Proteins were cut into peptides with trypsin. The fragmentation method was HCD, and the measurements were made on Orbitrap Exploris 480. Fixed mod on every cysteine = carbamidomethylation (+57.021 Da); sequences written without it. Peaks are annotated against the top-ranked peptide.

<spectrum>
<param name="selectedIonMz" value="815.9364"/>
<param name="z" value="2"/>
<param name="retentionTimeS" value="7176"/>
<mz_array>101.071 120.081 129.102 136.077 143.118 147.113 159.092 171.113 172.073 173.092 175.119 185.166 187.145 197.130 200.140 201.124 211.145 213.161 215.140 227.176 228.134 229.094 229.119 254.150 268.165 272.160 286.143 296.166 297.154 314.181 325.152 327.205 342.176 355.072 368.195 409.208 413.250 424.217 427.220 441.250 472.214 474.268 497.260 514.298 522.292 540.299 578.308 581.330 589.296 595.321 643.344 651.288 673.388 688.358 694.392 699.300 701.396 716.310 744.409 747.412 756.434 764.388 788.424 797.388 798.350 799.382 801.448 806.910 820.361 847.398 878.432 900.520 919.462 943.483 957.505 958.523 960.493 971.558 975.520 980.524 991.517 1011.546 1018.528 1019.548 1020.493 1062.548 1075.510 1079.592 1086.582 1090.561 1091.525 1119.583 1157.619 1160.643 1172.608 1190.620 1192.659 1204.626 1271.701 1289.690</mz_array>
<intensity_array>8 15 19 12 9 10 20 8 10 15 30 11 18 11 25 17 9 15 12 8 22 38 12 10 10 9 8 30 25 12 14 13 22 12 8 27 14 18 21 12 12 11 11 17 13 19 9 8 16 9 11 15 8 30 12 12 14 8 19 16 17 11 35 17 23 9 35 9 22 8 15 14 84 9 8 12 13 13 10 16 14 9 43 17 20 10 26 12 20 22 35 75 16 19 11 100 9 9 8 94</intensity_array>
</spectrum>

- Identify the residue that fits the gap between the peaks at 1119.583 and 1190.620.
  Peak-to-peak difference 71.037; matches alanine (A), residue mass 71.037.

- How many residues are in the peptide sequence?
  Number of residues: 16.

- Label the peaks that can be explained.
  172.07: b2
175.12: y1
229.09: b3
254.15: VAT-H2O internal
272.16: VAT internal
314.18: a4
325.15: b4-NH3
342.18: b4
413.25: a5
424.22: b5-NH3
441.25: b5
474.27: y4
595.32: b7-H2O
694.39: b8-H2O
701.40: y6
788.42: y7
919.46: y8
1018.53: y9
1119.58: y10
1157.62: b12
1172.61: y11-H2O
1190.62: y11
1271.70: y12-H2O
1289.69: y12

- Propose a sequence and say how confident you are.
  GNGIVATVMSNLGLER
Certainty: confident, 99%
Next best: -
Apparently also in the isolation window: IRDVDPVANVLVADGGAILADVQK/3 at m/z 816.79, with y1 147.11, y6 673.39, y10 971.56, b10 1079.59, y11 1086.58